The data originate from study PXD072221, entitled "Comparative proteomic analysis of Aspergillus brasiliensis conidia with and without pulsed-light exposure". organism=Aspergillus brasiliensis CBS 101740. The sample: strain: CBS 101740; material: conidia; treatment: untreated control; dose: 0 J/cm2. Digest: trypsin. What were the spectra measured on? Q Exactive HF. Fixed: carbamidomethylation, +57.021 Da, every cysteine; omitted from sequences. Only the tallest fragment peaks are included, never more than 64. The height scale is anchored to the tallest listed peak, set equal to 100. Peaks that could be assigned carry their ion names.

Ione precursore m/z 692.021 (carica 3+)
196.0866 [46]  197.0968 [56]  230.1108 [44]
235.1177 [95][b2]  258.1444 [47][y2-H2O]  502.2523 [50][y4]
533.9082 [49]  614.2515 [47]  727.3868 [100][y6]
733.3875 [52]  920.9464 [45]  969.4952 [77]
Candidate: HPVELAEEEANKPKPEEK (about even, 60%) / something unlisted (about even, 40%)